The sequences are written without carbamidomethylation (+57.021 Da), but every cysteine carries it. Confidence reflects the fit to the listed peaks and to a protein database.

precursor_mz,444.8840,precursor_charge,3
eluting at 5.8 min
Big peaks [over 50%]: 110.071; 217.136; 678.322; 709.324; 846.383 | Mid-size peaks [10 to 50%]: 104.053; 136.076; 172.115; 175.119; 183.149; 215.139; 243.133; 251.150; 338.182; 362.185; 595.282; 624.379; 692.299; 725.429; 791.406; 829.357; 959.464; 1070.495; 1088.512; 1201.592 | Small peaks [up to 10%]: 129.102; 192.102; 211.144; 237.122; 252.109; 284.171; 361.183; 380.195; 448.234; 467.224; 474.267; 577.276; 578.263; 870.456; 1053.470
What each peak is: 175.119: y1; 338.182: y2; 467.224: y3; 595.282: y4; 709.324: y5; 846.383: y6; 959.464: y7; 1088.512: y8; 1201.592: y9; 577.276: y4-18; 692.299: y5-17; 829.357: y6-17; 1070.495: y8-18; 217.136: a2; 215.139: int IE-28; 243.133: int IE; 251.150: int LH; 252.109: int HN; 380.195: int ELH; 104.053: immonium M; 110.071: immonium H; 136.076: immonium Y
First choice: MIELHNQEYR, probability 0.99
Mods: none
Elemental formula: C57H89N17O18S
Error: +0.7 ppm
Explained intensity: 69%
Order not shown by the fragments: none

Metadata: For digestion, trypsin was used. Instrument of acquisition: Orbitrap Fusion Lumos.